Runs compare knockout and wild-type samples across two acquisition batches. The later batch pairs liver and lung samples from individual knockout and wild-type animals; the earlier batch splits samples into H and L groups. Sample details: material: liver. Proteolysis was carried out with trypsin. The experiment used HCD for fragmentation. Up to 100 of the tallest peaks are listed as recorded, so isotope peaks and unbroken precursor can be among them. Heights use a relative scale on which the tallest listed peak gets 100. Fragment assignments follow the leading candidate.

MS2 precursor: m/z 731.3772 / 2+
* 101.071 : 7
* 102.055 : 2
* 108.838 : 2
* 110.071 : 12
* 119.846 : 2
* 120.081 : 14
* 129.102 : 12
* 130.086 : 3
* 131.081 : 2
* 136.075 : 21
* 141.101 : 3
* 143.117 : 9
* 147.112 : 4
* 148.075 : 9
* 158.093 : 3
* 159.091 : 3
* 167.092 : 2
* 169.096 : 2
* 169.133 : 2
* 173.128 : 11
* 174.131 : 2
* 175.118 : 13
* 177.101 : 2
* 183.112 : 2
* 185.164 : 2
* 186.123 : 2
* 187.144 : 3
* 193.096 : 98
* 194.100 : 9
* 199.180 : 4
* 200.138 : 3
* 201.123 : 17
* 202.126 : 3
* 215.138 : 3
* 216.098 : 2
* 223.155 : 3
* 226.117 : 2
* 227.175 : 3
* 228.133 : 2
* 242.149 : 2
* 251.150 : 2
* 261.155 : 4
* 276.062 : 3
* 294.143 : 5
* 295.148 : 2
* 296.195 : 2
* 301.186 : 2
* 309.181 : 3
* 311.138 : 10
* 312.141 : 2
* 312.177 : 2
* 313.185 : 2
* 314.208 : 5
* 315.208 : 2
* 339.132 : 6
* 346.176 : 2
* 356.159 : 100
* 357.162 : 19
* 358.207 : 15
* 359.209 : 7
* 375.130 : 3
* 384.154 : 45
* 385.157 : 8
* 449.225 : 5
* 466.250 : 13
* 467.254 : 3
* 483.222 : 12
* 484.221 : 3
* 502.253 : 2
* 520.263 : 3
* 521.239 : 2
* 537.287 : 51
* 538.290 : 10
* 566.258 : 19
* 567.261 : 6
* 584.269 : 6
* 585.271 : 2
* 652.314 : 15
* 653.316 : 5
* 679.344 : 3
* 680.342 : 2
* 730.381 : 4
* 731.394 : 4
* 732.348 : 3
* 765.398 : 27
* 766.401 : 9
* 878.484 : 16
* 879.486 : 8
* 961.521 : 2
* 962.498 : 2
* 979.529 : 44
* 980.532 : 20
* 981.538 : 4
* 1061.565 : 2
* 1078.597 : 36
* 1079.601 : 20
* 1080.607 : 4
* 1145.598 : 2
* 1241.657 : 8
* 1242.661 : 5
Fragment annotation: 175.118: y1 +R, 312.177: y2 +H, 466.250: y4 +PG, 537.287: y5 +A, 652.314: y6 +D, 765.398: y7 +I, 878.484: y8 +I, 979.529: y9 +T, 1078.597: y10 +V, 1241.657: y11 +Y, 384.154: b2 +[Carbamidomethyl]-YY, 483.222: b3 +V, 584.269: b4 +T, 158.093: y1-17, 449.225: y4-17, 520.263: y5-17, 961.521: y9-18, 962.498: y9-17, 1061.565: y10-17, 566.258: b4-18, 679.344: b5-18, 193.096: a1, 356.159: a2, 141.101: internal-AP-28, 169.096: internal-AP, 173.128: internal-VT-28, 183.112: internal-VT-18, 187.144: internal-TI-28, 199.180: internal-II-28, 201.123: internal-VT, 215.138: internal-TI, 226.117: internal-APG, 227.175: internal-II, 296.195: internal-VTI-18, 314.208: internal-VTI, 110.071: imm(H), 136.075: imm(Y), 174.131: internal-VT-28 13C, 194.100: a1 13C, 202.126: internal-VT 13C, 315.208: internal-VTI 13C, 357.162: a2 13C, 385.157: b2 13C, 467.254: y4 13C, 484.221: b3 13C, 538.290: y5 13C, 567.261: b4-18 13C, 585.271: b4 13C, 653.316: y6 13C, 680.342: b5-18 13C, 766.401: y7 13C, 879.486: y8 13C, 980.532: y9 13C, 981.538: y9 13C2, 1079.601: y10 13C, 1080.607: y10 13C2, 1242.661: y11 13C
Leading candidate: [Carbamidomethyl]-YYVTIIDAPGHR, 85%; else anything else, 15%
Molecular formula: C67H100N18O19
Bonds covered: 10 of 11
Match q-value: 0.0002
Measured neutral mass: 1460.740 Da